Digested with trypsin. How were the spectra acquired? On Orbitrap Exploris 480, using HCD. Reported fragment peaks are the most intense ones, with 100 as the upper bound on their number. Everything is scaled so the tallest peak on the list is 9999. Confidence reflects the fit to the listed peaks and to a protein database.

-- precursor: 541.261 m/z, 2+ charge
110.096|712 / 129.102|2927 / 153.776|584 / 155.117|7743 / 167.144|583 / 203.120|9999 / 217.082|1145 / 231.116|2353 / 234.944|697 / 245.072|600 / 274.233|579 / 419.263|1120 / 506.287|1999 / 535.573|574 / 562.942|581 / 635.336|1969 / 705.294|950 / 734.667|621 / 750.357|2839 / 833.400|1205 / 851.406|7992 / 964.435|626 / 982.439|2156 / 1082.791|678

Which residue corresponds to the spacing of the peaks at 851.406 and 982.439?
Observed 131.033, residue mass 131.040, matched to methionine (M).

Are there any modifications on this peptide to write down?
None.

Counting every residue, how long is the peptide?
Residues: 10.

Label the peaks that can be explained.
419.26	y4
506.29	y5
635.34	y6
750.36	y7
851.41	y8
982.44	y9
231.12	b2
129.10	y1-18
833.40	y8-18
964.44	y9-18
203.12	a2
217.08	int. TD

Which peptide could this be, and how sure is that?
VMTDESGKSK, high, 99%